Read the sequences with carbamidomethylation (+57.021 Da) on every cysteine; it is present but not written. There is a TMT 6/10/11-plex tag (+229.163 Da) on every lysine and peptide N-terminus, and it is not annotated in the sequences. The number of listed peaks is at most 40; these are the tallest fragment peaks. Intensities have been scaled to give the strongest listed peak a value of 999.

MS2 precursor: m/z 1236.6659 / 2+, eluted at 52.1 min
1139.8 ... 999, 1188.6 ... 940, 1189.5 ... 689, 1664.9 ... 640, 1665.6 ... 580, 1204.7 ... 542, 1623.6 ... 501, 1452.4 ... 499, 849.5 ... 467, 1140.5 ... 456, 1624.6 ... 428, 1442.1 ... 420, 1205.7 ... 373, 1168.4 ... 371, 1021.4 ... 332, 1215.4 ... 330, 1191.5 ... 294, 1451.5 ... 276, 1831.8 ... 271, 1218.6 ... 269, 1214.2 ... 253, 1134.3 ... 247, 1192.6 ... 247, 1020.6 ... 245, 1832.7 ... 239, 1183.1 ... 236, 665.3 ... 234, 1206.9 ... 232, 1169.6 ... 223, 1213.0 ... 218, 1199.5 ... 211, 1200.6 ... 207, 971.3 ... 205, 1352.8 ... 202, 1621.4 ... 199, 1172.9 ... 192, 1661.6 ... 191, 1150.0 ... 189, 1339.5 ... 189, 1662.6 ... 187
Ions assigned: {"1623.6": "b13", "849.5": "y6", "1624.6": "b13 M+1", "1168.4": "y9", "1021.4": "y8", "1191.5": "b9", "1451.5": "b11", "1831.8": "y15", "1134.3": "b8", "1192.6": "b9 M+1", "1020.6": "y17-H2O²⁺", "1832.7": "y15 M+1", "665.3": "y4", "971.3": "b7", "1661.6": "y13", "1662.6": "y13 M+1"}
Rank 1: ANPEGLCYGLFGDLAFAAK
Certainty: fairly confident, 90%
Modifications: only the fixed ones
Formula: C108[13C]8H176N24[15N]2O31S
Monoisotopic mass: 2471.2925 Da
Mass error: +10.0 ppm
Backbone bonds with an ion: 9 of 18
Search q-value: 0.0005
Protein match: GATOR2 complex protein WDR24 (WDR24, Q96S15)
Position in protein: 338-356
Organism: Homo sapiens

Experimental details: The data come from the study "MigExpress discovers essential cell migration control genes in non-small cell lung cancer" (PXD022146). Sample species: Homo sapiens. Conditions of this sample: material: cultured cells (cell lysate); medium: RPMI with 10% FBS. The proteins were cleaved with trypsin. The measurements used Orbitrap Fusion Lumos as the mass spectrometer and CID for fragmentation. MS2 resolution: low (0.5 m/z tolerance).